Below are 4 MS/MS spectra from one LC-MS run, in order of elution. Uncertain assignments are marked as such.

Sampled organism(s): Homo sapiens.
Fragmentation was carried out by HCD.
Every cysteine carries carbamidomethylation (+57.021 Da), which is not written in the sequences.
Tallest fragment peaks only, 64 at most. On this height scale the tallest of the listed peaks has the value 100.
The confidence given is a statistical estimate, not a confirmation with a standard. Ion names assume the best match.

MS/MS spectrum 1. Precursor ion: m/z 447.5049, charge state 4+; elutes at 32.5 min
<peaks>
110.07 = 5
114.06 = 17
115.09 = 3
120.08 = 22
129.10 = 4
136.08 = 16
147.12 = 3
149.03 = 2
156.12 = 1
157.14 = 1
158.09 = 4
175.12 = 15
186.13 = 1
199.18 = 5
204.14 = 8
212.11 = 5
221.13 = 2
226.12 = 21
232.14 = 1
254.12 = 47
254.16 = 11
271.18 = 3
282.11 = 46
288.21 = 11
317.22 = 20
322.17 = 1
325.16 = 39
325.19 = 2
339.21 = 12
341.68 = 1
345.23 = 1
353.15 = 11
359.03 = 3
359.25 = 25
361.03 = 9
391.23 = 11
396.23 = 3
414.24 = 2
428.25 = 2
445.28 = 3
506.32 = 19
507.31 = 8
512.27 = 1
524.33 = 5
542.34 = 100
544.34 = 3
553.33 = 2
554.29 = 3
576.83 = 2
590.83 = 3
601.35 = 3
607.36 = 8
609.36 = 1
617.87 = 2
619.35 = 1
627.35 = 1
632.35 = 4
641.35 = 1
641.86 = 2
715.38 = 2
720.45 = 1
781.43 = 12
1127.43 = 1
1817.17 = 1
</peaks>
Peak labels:
m/z 175.12: y1
m/z 288.21: y2
m/z 359.25: y3
m/z 506.32: y4
m/z 607.36: y5
m/z 720.45: y6
m/z 553.33: y9++
m/z 254.16: b2
m/z 391.23: b3
m/z 554.29: b4
m/z 341.68: b5++
m/z 590.83: b9++
m/z 641.35: b10++
m/z 158.09: y1-NH3
m/z 271.18: y2-NH3
m/z 544.34: y9-H2O++
m/z 632.35: b10-H2O++
m/z 110.07: immonium H
m/z 120.08: immonium F
m/z 136.08: immonium Y
Assignment: PRHYQQRTLTFALR (confidence 99%)
Precursor mass error: +8.6 ppm; Taxon: Homo sapiens

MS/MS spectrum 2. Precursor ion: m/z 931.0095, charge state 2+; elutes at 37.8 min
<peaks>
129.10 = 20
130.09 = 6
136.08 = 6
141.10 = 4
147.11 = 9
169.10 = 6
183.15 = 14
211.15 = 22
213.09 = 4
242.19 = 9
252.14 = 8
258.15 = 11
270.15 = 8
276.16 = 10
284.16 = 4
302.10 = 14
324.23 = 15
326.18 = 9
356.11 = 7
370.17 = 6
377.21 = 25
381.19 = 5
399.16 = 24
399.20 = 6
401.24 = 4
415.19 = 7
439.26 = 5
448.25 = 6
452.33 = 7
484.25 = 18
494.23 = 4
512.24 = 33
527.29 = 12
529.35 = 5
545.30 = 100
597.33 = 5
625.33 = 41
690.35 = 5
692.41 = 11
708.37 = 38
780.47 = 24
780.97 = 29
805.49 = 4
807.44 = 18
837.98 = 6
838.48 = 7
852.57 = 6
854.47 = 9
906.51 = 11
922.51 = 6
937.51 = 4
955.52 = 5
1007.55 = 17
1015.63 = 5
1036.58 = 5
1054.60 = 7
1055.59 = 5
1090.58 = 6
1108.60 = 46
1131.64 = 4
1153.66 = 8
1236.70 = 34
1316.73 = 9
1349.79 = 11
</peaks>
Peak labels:
m/z 147.11: y1
m/z 1007.55: y9
m/z 1108.60: y10
m/z 1236.70: y11
m/z 1349.79: y12
m/z 129.10: y1-H2O
m/z 130.09: y1-NH3
m/z 242.19: y2-H2O
m/z 1090.58: y10-H2O
m/z 922.51: precursor-NH3++
Assignment: (+42.01)-NNQILKTAFEDLATIK (confidence 90%)
Precursor mass error: +2.8 ppm

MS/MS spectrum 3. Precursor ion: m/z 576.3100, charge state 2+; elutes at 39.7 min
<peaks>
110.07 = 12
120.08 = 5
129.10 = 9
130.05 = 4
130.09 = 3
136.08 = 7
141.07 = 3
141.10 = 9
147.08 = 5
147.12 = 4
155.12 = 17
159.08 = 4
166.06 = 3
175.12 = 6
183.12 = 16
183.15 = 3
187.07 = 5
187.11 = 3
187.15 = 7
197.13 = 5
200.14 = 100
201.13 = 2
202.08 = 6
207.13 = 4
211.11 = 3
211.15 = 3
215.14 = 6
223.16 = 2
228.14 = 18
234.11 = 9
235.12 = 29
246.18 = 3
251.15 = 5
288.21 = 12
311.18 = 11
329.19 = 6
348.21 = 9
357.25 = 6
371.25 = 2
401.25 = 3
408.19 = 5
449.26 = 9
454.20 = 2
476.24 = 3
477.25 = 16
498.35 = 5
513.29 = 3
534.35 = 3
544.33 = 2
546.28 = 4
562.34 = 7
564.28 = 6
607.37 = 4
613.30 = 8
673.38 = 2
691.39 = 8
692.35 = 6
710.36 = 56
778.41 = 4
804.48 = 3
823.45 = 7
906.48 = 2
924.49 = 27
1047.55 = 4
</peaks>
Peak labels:
m/z 147.08: y1
m/z 234.11: y2
m/z 476.24: y4
m/z 613.30: y5
m/z 710.36: y6
m/z 823.45: y7
m/z 924.49: y8
m/z 228.14: b2
m/z 329.19: b3
m/z 130.05: y1-NH3
m/z 692.35: y6-H2O
m/z 906.48: y8-H2O
m/z 211.11: b2-NH3
m/z 311.18: b3-H2O
m/z 200.14: a2
m/z 183.15: internal-LP-CO
m/z 187.15: internal-IT-CO
m/z 197.13: internal-IT-H2O
m/z 207.13: internal-PH-CO
m/z 211.15: internal-LP
m/z 215.14: internal-IT
m/z 223.16: internal-HL-CO
m/z 235.12: internal-PH
m/z 251.15: internal-HL
m/z 348.21: internal-LPH
m/z 449.26: internal-TLPH
m/z 477.25: internal-PHLE
m/z 564.28: internal-PHLES
m/z 110.07: immonium H
Assignment: NITLPHLESQ (confidence 99%)
Precursor mass error: +6.3 ppm; Taxon: Homo sapiens

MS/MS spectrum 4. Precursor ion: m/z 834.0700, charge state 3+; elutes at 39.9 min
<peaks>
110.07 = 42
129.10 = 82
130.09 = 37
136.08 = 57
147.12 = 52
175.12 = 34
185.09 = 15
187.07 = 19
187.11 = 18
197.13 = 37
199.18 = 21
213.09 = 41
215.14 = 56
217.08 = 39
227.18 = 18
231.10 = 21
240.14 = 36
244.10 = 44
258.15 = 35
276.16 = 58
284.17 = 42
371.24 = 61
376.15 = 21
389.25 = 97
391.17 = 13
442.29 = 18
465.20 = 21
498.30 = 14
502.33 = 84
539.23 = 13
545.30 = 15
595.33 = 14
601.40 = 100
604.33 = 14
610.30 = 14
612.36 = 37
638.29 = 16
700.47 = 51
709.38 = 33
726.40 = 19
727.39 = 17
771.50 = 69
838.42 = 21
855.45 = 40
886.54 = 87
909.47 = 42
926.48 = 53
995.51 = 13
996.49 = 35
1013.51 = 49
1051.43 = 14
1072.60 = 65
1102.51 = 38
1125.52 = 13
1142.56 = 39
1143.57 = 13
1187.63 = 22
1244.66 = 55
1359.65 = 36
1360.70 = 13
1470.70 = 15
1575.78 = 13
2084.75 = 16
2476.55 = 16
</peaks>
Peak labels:
m/z 147.12: y1
m/z 276.16: y2
m/z 389.25: y3
m/z 502.33: y4
m/z 601.40: y5
m/z 700.47: y6
m/z 771.50: y7
m/z 886.54: y8
m/z 1072.60: y10
m/z 1187.63: y11
m/z 1244.66: y12
m/z 926.48: b8
m/z 129.10: y1-H2O
m/z 130.09: y1-NH3
m/z 258.15: y2-H2O
m/z 909.47: b8-NH3
m/z 187.07: internal-GE
m/z 199.18: internal-IL-CO
m/z 227.18: internal-IL
m/z 110.07: immonium H
Assignment: FLHGKVN(+0.98)EASGDGDGEDAVVILEK (confidence 80%); else FLHGKVNEASGDGDGEDAVVILEK isolated at M+1 (confidence 5%)
The extra dalton could be deamidation or an isotope peak.
Taxon: Homo sapiens